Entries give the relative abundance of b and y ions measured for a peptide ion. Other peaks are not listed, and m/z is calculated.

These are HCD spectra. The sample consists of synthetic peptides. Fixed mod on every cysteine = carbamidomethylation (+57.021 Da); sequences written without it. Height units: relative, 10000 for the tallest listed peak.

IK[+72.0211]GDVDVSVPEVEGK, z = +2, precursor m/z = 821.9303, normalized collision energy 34
mz[147.113] = 771 (y1)
mz[204.134] = 1078 (y2)
mz[314.207] = 2524 (b2)
mz[333.177] = 1211 (y3)
mz[371.229] = 677 (b3)
mz[432.245] = 1232 (y4)
mz[486.256] = 865 (b4)
mz[561.288] = 249 (y5)
mz[585.324] = 177 (b5)
mz[658.341] = 10000 (y6)
mz[700.351] = 339 (b6)
mz[757.409] = 674 (y7)
mz[765.388] = 179 (y14^2+)
mz[844.441] = 2172 (y8)
mz[943.509] = 825 (y9)
mz[1058.536] = 1570 (y10)
mz[1157.605] = 782 (y11)
mz[1272.632] = 751 (y12)
mz[1329.653] = 2372 (y13)

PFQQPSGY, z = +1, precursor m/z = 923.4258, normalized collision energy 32
mz[182.081] = 600 (y1)
mz[245.128] = 3701 (b2)
mz[326.135] = 1100 (y3)
mz[373.187] = 10000 (b3)
mz[423.187] = 6602 (y4)
mz[501.246] = 6201 (b4)
mz[551.246] = 900 (y5)
mz[598.298] = 600 (b5)
mz[679.305] = 200 (y6)
mz[685.330] = 200 (b6)
mz[742.352] = 300 (b7)

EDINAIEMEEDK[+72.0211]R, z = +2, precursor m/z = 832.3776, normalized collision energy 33
mz[175.119] = 3098 (y1)
mz[245.077] = 3350 (b2)
mz[358.161] = 569 (b3)
mz[375.235] = 5781 (y2)
mz[472.204] = 377 (b4)
mz[490.262] = 969 (y3)
mz[543.241] = 2102 (b5)
mz[619.305] = 1234 (y4)
mz[656.325] = 242 (b6)
mz[748.347] = 1995 (y5)
mz[785.368] = 212 (b7)
mz[879.388] = 4380 (y6)
mz[1008.430] = 10000 (y7)
mz[1121.514] = 6030 (y8)
mz[1192.551] = 3340 (y9)
mz[1306.594] = 2698 (y10)
mz[1419.678] = 287 (y11)

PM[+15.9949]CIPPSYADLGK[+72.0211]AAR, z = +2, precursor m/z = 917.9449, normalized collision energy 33
mz[175.119] = 304 (y1)
mz[245.095] = 2240 (b2)
mz[246.156] = 76 (y2)
mz[317.193] = 109 (y3)
mz[574.331] = 244 (y5)
mz[610.817] = 182 (y11^2+)
mz[659.344] = 1300 (y12^2+)
mz[687.415] = 1555 (y6)
mz[802.442] = 189 (y7)
mz[873.479] = 259 (y8)
mz[1036.542] = 272 (y9)
mz[1123.574] = 529 (y10)
mz[1220.627] = 1296 (y11)
mz[1317.680] = 10000 (y12)
mz[1430.764] = 394 (y13)

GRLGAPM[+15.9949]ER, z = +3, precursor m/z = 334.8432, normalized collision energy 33
mz[175.119] = 5464 (y1)
mz[214.130] = 2673 (b2)
mz[274.628] = 3721 (y4^2+)
mz[276.666] = 698 (b6^2+)
mz[304.162] = 4768 (y2)
mz[327.214] = 1047 (b3)
mz[384.235] = 10000 (b4)
mz[451.197] = 4419 (y3)
mz[455.272] = 8721 (b5)
mz[548.250] = 2559 (y4)

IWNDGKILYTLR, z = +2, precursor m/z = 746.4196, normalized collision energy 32
mz[175.119] = 1899 (y1)
mz[288.203] = 600 (y2)
mz[300.171] = 4299 (b2)
mz[389.251] = 1801 (y3)
mz[414.214] = 700 (b3)
mz[453.792] = 100 (y7^2+)
mz[482.303] = 700 (y8^2+)
mz[529.241] = 700 (b4)
mz[539.816] = 800 (y9^2+)
mz[552.314] = 3401 (y4)
mz[586.262] = 200 (b5)
mz[596.838] = 4199 (y10^2+)
mz[665.398] = 6299 (y5)
mz[689.878] = 6499 (y11^2+)
mz[714.357] = 700 (b6)
mz[778.482] = 7900 (y6)
mz[827.441] = 900 (b7)
mz[906.577] = 1300 (y7)
mz[940.525] = 300 (b8)
mz[963.599] = 5498 (y8)
mz[1078.625] = 3999 (y9)
mz[1192.668] = 10000 (y10)
mz[1204.636] = 300 (b10)
mz[1378.748] = 700 (y11)

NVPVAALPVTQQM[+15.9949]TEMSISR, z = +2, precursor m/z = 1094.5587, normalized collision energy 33
mz[175.119] = 1985 (y1)
mz[214.119] = 1523 (b2)
mz[262.151] = 634 (y2)
mz[311.171] = 956 (b3)
mz[410.240] = 485 (b4)
mz[481.277] = 841 (b5)
mz[552.314] = 2400 (b6)
mz[593.308] = 715 (y5)
mz[664.303] = 587 (y11^2+)
mz[665.398] = 1688 (b7)
mz[722.350] = 726 (y6)
mz[762.363] = 1033 (y13^2+)
mz[818.905] = 529 (y14^2+)
mz[823.398] = 807 (y7)
mz[1098.492] = 744 (y9)
mz[1226.550] = 1317 (y10)
mz[1327.598] = 748 (y11)
mz[1523.719] = 10000 (y13)
mz[1636.803] = 592 (y14)